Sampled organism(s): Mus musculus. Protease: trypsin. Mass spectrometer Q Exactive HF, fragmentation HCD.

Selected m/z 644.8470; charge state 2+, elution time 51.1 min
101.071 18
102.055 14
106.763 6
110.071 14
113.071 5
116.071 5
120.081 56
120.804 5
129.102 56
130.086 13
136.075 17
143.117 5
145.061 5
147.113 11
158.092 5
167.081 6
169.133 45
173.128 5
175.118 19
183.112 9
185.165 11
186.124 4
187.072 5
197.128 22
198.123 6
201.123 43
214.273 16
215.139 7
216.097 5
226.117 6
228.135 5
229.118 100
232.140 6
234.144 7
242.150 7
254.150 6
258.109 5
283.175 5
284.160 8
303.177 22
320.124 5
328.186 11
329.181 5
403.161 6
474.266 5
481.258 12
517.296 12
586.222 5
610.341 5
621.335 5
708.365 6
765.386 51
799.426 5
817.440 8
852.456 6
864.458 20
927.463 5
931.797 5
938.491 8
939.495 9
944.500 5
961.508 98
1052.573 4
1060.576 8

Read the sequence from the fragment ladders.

The neutral mass of the precursor (m/z 644.8470, 2+) is 1287.679 Da.

y ladder, starting at 19.018 for water plus a proton, read from the C-terminus:
y1 175.118: +156.100 = R
y2 232.140: +57.022 = G
y(n) 474.266: +242.126 = a gap (could be E + L/I, or K + N, in either order)
y(n) 621.335: +147.069 = F
y(n) 708.365: +87.030 = S
y(n) 765.386: +57.021 = G
y(n) 864.458: +99.072 = V
y(n) 961.508: +97.050 = P
y(n) 1060.576: +99.068 = V
MH+ exceeds the last y ion by 228.11, corresponding to a gap (could be D + L/I, or E + V, or M + P, in either order)

b series, read from the N-terminus, starting from a proton (1.007):
b2 229.118: +228.111 = a gap (could be D + L/I, or E + V, or M + P, in either order)
b3 328.186: +99.068 = V

These steps get as far as <228.111>VPVGSF<242.126>GR, leaving the gaps open.

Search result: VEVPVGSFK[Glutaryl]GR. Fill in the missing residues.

VE weighs 228.111, for the gap of 228.111.
K[Glutaryl] weighs 242.127, for the gap of 242.126.
The whole peptide comes to 1287.682 Da, against 1287.679 measured.

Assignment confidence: 90%
Peak annotations:
- 229.12: b2
- 961.51: y8
- 120.08: immonium F
- 765.39: y6
- 169.13: int. VP-CO
- 201.12: a2
- 197.13: int. VP
- 864.46: y7
- 175.12: y1
- 102.06: immonium E
- 481.26: y8^2+
- 328.19: b3
- 1060.58: y9
- 254.15: int. PVG
- 232.14: y2
- 708.37: y5
- 621.34: y4
- 158.09: y1-NH3
- 474.27: y3
- 145.06: int. GS